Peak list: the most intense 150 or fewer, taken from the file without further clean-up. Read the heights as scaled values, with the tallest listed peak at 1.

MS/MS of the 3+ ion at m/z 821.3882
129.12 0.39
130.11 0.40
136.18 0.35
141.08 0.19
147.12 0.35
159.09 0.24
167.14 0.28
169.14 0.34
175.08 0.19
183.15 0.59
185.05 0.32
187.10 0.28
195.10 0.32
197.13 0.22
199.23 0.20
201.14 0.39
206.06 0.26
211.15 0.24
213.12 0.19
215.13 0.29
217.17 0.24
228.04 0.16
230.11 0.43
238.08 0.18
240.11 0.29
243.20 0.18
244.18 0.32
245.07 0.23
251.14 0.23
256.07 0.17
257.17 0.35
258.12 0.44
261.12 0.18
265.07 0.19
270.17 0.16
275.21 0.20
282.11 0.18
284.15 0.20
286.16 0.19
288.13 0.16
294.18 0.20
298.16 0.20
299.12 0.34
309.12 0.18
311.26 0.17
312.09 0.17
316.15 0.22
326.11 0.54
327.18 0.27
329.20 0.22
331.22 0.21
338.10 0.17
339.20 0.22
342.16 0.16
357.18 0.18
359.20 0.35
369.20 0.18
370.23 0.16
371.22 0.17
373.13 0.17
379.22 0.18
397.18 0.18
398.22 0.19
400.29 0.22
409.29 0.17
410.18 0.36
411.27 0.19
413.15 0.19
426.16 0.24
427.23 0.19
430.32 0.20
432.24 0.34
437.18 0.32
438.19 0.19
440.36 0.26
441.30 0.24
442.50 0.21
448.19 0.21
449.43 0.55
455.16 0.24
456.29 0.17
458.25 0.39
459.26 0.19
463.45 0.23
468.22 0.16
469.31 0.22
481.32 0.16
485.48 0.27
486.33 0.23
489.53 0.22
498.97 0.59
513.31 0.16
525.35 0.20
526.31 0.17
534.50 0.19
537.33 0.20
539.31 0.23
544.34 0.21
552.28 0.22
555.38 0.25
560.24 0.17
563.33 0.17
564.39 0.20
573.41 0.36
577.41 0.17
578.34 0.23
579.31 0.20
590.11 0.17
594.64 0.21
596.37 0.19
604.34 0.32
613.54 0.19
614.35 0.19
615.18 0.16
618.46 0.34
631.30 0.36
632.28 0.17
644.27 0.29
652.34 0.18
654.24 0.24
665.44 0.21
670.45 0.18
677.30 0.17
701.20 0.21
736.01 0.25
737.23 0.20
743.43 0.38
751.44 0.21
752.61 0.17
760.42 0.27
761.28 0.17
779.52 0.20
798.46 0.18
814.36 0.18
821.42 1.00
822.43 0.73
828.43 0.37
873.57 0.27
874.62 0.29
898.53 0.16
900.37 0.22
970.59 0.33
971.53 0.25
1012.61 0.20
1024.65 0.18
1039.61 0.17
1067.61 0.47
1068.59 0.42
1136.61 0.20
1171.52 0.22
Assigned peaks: no ion series assigned
Peptide candidates: none found

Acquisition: Source organism: Mus musculus. The instrument used was Orbitrap Fusion Lumos. Fragment masses are of low resolution, good to about 0.5 m/z.